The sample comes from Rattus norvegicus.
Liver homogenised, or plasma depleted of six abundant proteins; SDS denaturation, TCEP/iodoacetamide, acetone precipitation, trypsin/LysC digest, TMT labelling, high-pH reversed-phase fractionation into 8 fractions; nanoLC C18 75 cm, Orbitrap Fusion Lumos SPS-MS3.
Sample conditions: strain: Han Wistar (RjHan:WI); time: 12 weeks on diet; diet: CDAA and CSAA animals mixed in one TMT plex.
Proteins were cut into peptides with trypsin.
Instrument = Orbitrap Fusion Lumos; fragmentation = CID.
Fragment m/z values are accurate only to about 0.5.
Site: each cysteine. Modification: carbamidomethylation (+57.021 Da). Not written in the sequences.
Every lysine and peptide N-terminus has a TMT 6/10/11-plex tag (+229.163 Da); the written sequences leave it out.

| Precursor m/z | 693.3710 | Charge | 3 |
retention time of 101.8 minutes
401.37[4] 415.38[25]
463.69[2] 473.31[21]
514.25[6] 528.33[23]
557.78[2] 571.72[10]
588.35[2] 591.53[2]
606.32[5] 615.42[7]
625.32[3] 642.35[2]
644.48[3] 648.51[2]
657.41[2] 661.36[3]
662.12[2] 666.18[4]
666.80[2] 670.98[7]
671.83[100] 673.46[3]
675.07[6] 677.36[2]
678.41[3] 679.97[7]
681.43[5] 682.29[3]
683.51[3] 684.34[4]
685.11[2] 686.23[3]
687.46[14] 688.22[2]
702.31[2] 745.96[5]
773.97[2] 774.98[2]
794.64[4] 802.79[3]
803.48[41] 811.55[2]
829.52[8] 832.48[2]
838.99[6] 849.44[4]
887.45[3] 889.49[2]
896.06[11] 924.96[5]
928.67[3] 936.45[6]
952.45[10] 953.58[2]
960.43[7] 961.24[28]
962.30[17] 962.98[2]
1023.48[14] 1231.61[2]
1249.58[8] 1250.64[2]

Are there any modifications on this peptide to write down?
No.

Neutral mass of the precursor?
Neutral mass: 2077.091 Da; formula: (m/z − 1.00728) × 3.

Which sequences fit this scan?
* AKGNPESSFNDANLR - 99%

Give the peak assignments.
b11++ (803.48) | b4++ (415.38) | b6++ (528.33) | y4 (473.31) | y9 (1023.48) | b13++ (896.06) | b14++ (952.45) | b7++ (571.72) | b4 (829.52) | y11 (1249.58) | b8++ (615.42) | y8 (936.45) | b12++ (838.99) | b10++ (745.96) | y7 (849.44) | y6-H2O (684.34) | y11++ (625.32) | y11 isotope (1250.64) | y11-H2O (1231.61) | y6 (702.31) | y5 (588.35)

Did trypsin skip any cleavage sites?
Missed sites: 1, after K2.

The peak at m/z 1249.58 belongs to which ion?
The ion at m/z 1249.58 is y11, corresponding to the last 11 residues (PESSFNDANLR), charge 1+.

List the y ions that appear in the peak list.
y4, y5, y6, y7, y8, y9 and y11.